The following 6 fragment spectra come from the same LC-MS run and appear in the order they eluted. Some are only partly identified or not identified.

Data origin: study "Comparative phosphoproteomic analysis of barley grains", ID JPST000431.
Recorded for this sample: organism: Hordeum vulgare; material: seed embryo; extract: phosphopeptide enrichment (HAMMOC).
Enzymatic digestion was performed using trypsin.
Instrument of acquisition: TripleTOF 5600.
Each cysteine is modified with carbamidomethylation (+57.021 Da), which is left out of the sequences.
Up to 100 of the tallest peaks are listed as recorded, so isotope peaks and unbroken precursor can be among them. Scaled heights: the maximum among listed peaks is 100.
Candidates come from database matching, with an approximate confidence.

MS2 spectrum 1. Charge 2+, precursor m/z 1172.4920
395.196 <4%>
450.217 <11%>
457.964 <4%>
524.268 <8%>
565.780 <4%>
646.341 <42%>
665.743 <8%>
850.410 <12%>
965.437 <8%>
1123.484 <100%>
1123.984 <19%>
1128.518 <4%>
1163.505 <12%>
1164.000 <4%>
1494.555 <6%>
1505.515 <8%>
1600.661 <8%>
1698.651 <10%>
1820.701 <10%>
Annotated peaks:
450.22  y(4)
646.34  y(6)
965.44  y(9)
1820.70  y(16)
524.27  b(5)
1494.56  b(13)
1698.65  b(15)
1600.66  b(15)-H3PO4
1123.48  precursor-H3PO4++
1163.51  precursor-H2O++
1123.98  precursor-H3PO4++ 13C
1164.00  precursor-H2O++ 13C
ID: TPPVESVES[+79.9663]EDEDGFPVSESK
Match confidence: long shot
Alternative assignments: TPPVES[+79.9663]VESEDEDGFPVSESK (long shot); T[+79.9663]PPVESVESEDEDGFPVSESK (long shot)
Too few site-determining ions to place the modification firmly.

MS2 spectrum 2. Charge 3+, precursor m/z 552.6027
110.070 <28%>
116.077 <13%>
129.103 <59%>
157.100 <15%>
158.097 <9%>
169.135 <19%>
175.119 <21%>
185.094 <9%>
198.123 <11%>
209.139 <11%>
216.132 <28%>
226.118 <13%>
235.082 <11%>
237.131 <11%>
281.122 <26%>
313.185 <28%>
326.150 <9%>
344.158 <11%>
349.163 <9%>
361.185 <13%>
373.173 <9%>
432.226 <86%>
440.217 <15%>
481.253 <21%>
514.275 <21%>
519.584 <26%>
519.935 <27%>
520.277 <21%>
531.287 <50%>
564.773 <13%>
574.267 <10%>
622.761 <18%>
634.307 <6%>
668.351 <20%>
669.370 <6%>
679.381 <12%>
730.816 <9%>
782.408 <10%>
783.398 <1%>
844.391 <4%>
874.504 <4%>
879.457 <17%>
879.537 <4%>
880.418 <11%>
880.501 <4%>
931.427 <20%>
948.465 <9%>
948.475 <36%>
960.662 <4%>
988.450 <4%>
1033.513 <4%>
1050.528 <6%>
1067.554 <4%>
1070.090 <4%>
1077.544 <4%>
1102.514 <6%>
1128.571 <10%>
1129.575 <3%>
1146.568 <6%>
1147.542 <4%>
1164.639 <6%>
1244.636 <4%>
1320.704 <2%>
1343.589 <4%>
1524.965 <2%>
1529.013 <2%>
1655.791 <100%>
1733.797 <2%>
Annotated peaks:
175.12  y(1)
361.19  y(3)
432.23  y(4)
531.29  y(5)
668.35  y(6)
782.41  y(7)
879.46  y(8)
440.22  y(8)++
519.58  y(14)+++
988.45  b(9)
344.16  y(3)-NH3
948.47  y(9)-H3PO4
1146.57  y(11)-H3PO4
679.38  b(7)-H3PO4
514.28  b(10)-H3PO4++
169.14  a(2)
519.94  precursor-H3PO4+++
1655.79  precursor
313.19  internal PSK
349.16  internal PNH
110.07  imm. H
ID: VPSKPTS[+79.9663]PNHVAGER
Match confidence: very likely
Alternative assignments: VPS[+79.9663]KPTSPNHVAGER (long shot)
Too few site-determining ions to place the modification firmly.

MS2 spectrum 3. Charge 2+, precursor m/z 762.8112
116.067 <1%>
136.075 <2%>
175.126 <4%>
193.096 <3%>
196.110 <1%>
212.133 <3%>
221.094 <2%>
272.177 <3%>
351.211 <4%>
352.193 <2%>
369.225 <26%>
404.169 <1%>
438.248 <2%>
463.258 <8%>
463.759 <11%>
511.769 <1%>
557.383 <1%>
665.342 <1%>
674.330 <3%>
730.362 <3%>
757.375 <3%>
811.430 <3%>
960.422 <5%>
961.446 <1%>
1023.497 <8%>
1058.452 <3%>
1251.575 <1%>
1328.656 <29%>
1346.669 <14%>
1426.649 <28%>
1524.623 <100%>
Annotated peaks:
272.18  y(2)
369.23  y(3)
1023.50  y(8)
221.09  b(2)
351.21  y(3)-H2O
352.19  y(3)-NH3
438.25  y(4)-H3PO4
463.26  y(8)-H3PO4++
193.10  a(2)
1524.62  precursor
136.08  imm. Y
ID: GYGGS[+79.9663]PPHRS[+79.9663]PPR
Match confidence: very likely

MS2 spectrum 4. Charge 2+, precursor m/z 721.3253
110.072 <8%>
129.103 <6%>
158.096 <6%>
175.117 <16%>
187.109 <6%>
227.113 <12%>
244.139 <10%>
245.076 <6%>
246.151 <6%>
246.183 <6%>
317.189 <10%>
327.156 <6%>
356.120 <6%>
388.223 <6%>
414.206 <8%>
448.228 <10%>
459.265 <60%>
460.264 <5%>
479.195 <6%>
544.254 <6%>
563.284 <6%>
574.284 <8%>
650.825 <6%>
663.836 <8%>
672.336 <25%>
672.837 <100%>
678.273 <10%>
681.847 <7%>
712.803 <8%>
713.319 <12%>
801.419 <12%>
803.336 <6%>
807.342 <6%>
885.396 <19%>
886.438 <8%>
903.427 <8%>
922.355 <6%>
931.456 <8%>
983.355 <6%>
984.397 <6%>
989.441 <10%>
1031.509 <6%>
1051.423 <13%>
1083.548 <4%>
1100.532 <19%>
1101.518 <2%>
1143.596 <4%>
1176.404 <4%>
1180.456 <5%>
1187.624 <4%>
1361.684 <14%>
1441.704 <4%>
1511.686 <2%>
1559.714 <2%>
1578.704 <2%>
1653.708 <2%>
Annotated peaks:
175.12  y(1)
246.15  y(2)
317.19  y(3)
388.22  y(4)
459.27  y(5)
574.28  y(6)
801.42  y(8)
1031.51  y(10)
244.14  b(2)
983.36  b(8)
1100.53  y(11)-H3PO4
227.11  b(2)-NH3
414.21  b(4)-H3PO4
885.40  b(8)-H3PO4
672.34  precursor-H3PO4++
712.80  precursor-NH3++
460.26  y(5) 13C
ID: SRS[+79.9663]TENIDAAAAR
Match confidence: very likely
Alternative assignments: SRST[+79.9663]ENIDAAAAR (long shot)
Too few site-determining ions to place the modification firmly.

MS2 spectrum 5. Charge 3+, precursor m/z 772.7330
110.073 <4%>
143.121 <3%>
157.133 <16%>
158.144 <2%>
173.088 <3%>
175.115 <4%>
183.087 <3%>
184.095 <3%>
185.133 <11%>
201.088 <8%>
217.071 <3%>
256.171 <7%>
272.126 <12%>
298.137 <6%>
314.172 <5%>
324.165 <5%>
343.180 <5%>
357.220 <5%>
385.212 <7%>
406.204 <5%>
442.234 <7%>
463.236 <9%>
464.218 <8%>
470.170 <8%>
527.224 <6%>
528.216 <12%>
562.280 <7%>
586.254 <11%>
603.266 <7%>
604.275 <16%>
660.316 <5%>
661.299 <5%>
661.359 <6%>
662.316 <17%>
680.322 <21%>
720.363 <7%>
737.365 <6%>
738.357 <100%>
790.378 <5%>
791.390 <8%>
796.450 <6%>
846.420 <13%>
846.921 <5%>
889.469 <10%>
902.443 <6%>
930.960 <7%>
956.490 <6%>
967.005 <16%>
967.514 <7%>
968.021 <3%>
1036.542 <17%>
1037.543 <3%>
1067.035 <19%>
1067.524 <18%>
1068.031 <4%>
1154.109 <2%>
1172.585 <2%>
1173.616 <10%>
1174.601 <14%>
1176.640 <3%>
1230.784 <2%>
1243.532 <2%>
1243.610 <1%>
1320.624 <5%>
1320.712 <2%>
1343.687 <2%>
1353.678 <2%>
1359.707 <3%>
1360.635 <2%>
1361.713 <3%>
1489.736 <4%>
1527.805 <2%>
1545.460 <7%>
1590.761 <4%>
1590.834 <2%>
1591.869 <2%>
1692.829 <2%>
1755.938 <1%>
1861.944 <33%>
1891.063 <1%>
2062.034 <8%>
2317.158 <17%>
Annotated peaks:
406.20  y(4)
661.36  y(7)
889.47  y(9)
1036.54  y(10)
1173.62  y(11)
1359.71  y(13)
930.96  y(18)++
256.17  b(3)
385.21  b(4)
157.13  a(2)
110.07  imm. H
1037.54  y(10) 13C
ID: ALAEAGLTTESVHFVEVVGSGSR
Match confidence: very likely

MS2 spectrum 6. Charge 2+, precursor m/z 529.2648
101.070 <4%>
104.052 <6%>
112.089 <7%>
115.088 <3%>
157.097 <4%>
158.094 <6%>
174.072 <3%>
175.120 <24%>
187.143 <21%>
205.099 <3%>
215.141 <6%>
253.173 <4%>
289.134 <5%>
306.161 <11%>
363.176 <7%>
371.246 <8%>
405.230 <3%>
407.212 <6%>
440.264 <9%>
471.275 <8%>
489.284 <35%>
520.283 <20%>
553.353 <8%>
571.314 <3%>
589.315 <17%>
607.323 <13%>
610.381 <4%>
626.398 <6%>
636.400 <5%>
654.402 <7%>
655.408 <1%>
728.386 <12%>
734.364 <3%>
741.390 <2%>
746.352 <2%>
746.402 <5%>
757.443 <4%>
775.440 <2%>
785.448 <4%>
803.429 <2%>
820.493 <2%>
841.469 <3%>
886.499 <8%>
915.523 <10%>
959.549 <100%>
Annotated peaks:
175.12  y(1)
306.16  y(2)
407.21  y(3)
215.14  b(2)
371.25  b(3)
158.09  y(1)-NH3
289.13  y(2)-NH3
589.32  y(5)-H3PO4
440.26  b(4)-H3PO4
553.35  b(5)-H3PO4
654.40  b(6)-H3PO4
734.36  b(6)-H2O
785.45  b(7)-H3PO4
187.14  a(2)
104.05  imm. M
112.09  imm. R-NH3
655.41  b(6)-H3PO4 13C
ID: TLRS[+79.9663]LTMR
Match confidence: very likely